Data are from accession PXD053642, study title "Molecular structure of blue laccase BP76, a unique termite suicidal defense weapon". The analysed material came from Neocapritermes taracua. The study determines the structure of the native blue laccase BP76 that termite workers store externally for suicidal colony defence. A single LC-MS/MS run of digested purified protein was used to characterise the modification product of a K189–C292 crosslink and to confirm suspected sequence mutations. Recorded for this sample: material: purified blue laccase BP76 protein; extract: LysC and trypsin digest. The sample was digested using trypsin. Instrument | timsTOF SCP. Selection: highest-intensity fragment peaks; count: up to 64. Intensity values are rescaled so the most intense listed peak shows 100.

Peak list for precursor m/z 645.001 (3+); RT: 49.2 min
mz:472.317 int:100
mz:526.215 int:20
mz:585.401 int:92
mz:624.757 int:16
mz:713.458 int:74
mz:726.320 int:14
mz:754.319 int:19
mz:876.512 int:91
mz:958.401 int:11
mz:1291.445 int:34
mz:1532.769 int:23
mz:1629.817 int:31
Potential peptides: {"GVFPSPDEEVYQLALLR": "90%"}
Molecular formula: C89H137N21O27 | Calculated mass: 1931.9993 Da | Bonds covered: 7 of 16 | From protein: Laccase BP76 (A0A0S3AND7) | Residues: 353-369 | Precursor neutral mass: 1931.981 Da | Peptide ends: one end was not made by the enzyme | Stretches of unproven order: G1-F3, S5-E9, A14-R17
Ion assignments:
472.317 y4
585.401 y5
876.512 y7
713.458 y6
1629.817 y14
1532.769 y13
958.401 b9